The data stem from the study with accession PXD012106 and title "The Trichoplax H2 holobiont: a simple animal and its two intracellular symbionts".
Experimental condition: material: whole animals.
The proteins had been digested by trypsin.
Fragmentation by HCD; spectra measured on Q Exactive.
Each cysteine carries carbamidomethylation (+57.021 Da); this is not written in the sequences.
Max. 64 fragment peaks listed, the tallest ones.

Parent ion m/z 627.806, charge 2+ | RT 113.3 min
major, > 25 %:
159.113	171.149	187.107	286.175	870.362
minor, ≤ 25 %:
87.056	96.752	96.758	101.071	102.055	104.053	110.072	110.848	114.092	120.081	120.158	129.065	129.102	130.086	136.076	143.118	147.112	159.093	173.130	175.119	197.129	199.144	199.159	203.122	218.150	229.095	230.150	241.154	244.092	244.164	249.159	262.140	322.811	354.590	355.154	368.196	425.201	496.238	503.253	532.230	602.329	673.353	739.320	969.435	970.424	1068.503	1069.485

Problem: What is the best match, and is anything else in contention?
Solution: SVVVMNEAYDK (very strong, 99%)

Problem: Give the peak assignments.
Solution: y1 +K (147.112) | y2 +D (262.140) | y3 +Y (425.201) | y4 +A (496.238) | y6 +NE (739.320) | y7 +M (870.362) | y8 +V (969.435) | y9 +V (1068.503) | b2 +SV (187.107) | b3 +V (286.175) | y1-H2O (129.102) | y1-NH3 (130.086) | a2 (159.113) | internal-VV-CO (171.149) | internal-VV (199.144) | internal-NE (244.092) | imm. N (87.056) | imm. E (102.055) | imm. M (104.053) | imm. Y (136.076)

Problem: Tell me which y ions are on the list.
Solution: y1, y2, y3, y4, y6, y7, y8 and y9.

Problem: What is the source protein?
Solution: Proteasome subunit beta (TRIADDRAFT_50465, B3S239, Trichoplax adhaerens), residues 24 to 34.

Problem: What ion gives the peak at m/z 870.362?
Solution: The peak at m/z 870.362 belongs to y7, i.e. the last 7 residues (MNEAYDK), charge 1+.

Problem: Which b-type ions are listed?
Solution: b2 and b3.